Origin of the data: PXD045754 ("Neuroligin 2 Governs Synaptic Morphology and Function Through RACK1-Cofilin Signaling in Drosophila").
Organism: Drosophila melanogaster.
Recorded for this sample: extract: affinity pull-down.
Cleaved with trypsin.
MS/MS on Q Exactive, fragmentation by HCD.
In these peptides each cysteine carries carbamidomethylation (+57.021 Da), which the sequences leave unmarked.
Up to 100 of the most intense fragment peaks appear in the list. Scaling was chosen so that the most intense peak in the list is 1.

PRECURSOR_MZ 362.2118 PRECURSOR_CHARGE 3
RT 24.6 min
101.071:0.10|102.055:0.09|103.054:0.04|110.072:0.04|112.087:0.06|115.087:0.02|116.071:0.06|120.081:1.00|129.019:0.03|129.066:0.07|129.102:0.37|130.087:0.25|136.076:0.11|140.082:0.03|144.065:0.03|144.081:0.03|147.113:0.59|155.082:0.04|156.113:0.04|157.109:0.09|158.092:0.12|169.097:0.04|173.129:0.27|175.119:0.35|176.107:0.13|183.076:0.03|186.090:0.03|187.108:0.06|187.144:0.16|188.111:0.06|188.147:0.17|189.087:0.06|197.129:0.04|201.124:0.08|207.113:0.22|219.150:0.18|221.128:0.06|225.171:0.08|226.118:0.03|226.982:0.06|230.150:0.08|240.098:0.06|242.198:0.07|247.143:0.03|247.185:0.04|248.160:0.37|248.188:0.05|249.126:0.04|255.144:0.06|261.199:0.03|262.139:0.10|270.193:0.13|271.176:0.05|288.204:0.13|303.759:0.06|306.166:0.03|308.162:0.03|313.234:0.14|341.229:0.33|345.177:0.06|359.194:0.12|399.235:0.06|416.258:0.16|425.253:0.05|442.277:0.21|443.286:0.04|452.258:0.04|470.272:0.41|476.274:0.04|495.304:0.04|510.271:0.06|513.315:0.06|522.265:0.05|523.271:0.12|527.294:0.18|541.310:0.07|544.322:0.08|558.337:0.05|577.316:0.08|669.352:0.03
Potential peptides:
#1 RLAEAQQLR (prob. 99%)
Modified residues: none | Mass error: -1.2 ppm | Cleavages seen: 7 of 8 | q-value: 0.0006 | From protein: dihydrolipoyllysine-residue acetyltransferase (Dlat, Q9VM14) | Measured neutral mass: 1083.614 Da
Peak annotations:
- 470.27: b(4)
- 175.12: y(1)
- 341.23: b(3)
- 442.28: a(4)
- 527.29: y(4)-NH3
- 416.26: y(3)
- 313.23: a(3)
- 270.19: b(2)
- 288.20: y(2)
- 158.09: y(1)-NH3
- 101.07: Q immonium
- 157.11: y(1)-H2O
- 102.06: E immonium
- 544.32: y(4)
- 541.31: b(5)
- 242.20: a(2)
- 399.24: y(3)-NH3
- 513.32: a(5)
- 112.09: R-NH3 immonium
- 271.18: y(2)-NH3
- 452.26: b(4)-H2O